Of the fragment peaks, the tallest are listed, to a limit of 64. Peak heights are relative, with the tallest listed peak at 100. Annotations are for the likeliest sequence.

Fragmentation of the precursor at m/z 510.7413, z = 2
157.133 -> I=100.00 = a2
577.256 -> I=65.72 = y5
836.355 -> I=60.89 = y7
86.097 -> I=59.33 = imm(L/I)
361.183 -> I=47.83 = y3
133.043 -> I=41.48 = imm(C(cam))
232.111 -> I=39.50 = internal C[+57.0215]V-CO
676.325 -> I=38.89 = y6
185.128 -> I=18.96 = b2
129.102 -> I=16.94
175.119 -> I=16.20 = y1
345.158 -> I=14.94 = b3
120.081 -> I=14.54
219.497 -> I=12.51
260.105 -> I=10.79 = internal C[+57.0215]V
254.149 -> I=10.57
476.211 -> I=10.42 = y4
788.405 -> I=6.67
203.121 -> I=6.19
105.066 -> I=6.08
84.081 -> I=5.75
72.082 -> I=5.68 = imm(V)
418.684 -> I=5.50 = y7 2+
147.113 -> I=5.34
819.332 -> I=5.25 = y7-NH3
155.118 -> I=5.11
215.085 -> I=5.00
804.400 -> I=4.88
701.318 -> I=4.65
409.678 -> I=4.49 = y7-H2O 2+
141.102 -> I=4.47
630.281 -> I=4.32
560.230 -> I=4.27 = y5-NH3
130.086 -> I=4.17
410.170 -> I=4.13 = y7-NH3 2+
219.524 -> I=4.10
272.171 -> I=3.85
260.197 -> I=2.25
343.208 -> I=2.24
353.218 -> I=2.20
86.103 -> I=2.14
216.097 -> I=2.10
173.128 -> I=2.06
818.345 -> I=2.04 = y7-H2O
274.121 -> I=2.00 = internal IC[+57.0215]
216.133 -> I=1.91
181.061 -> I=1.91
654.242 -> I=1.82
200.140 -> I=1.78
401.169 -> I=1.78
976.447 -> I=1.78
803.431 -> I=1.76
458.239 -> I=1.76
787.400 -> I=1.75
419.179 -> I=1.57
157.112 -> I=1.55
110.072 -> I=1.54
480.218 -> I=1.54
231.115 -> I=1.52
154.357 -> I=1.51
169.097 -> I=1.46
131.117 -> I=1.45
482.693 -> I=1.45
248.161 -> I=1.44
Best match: AIC[+57.0215]VTDGER, 0.99
Modified residues: carbamidomethylation on C3; Chemical formula: C40H69N13O16S; Explained intensity: 77%; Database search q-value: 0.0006; Residues whose order the peaks leave open: A1-I2, G7-E8

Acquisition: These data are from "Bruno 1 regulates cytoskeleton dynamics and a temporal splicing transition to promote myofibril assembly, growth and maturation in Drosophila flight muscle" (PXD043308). Sample from Drosophila melanogaster. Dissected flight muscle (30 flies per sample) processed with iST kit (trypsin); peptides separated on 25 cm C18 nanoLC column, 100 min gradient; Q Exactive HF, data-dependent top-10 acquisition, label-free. The sample: material: flight muscle. Protein cleavage by trypsin. Tandem mass spectra were obtained on Q Exactive HF by means of HCD fragmentation.